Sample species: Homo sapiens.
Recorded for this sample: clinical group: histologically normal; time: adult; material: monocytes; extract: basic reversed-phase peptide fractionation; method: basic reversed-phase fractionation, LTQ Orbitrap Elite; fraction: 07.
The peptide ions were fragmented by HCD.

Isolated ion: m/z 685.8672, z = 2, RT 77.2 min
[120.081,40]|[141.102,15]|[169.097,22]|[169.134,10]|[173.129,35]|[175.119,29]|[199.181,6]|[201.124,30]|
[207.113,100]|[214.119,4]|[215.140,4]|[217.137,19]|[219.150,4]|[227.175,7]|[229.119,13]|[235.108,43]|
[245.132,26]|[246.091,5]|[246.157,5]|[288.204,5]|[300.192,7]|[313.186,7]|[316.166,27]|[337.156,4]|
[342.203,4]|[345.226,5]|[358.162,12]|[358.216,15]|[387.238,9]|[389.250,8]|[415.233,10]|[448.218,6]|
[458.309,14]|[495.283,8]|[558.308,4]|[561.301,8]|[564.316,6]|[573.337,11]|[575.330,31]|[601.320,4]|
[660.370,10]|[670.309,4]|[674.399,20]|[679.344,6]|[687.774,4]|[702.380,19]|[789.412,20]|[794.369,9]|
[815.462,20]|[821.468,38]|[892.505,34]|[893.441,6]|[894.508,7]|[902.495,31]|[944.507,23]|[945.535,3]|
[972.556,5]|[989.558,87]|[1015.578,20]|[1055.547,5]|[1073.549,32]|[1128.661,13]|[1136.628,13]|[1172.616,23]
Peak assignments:
* 175.12 = y1 +R
* 288.20 = y2 +L
* 389.25 = y3 +T
* 575.33 = y4 +W
* 674.40 = y5 +V
* 821.47 = y6 +F
* 892.51 = y7 +A
* 989.56 = y8 +P
* 495.28 = y8++
* 1136.63 = y9 +F
* 235.11 = b2 +SF
* 558.31 = y4-NH3
* 207.11 = a2
* 141.10 = PA-CO internal
* 169.10 = PA internal
* 215.14 = TL internal
* 316.17 = FPA internal
* 415.23 = PAFV internal
* 120.08 = immonium F
First choice: SFFPAFVWTLR
Posterior probability: 99%
Molecular formula: C70H95N15O14
Monoisotopic mass: 1369.7183 Da
Mass error: +1.1 ppm
Organism: Homo sapiens
Neutral mass: 1369.720 Da
Order not shown by the fragments: S1-F2